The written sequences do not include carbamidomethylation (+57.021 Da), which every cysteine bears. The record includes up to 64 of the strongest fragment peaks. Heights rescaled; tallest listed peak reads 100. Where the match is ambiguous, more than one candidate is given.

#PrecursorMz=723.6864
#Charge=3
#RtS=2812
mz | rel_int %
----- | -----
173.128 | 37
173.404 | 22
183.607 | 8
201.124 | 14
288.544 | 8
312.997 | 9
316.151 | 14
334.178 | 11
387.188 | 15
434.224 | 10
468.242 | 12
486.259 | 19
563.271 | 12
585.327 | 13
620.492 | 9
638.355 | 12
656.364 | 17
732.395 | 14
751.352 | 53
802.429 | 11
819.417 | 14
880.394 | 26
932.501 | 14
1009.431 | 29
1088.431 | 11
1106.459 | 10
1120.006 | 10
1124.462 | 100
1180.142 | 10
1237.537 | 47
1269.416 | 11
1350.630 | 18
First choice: SLDAVVAYLIDEESTESEAK
Certainty: firm
PTMs: none; Calculated mass: 2168.0372 Da; Explained intensity: 80%; Protein match: Type I restriction enzyme EcoKI subunit R (FEAC_19760, A0A0D8FT05); Residues whose order the peaks leave open: S1-L2, S14-T15, S17-K20
Peak identities: 173.13 is a2, 201.12 is b2, 316.15 is b3, 334.18 is int VAY, 387.19 is b4, 434.22 is y4, 468.24 is b5-H2O, 486.26 is b5, 563.27 is y5, 585.33 is b6, 638.36 is b7-H2O, 656.36 is b7, 751.35 is y7, 819.42 is b8, 880.39 is y8, 932.50 is b9, 1009.43 is y9, 1106.46 is y10-H2O, 1124.46 is y10, 1237.54 is y11, 1350.63 is y12

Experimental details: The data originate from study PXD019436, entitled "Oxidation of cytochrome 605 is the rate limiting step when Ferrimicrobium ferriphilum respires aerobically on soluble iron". Sample species: Ferrimicrobium acidiphilum DSM 19497. Cells lysed in 1% SDS with sonication, reduced with TCEP, alkylated with iodoacetamide, chloroform-methanol precipitated, trypsin digested, SepPak cleaned, basic reverse phase fractionated into 12 fractions; nano C18 LC on Orbitrap Fusion, DDA HCD. The enzyme used for digestion was trypsin. Spectra were acquired by HCD fragmentation; the instrument was Orbitrap Fusion.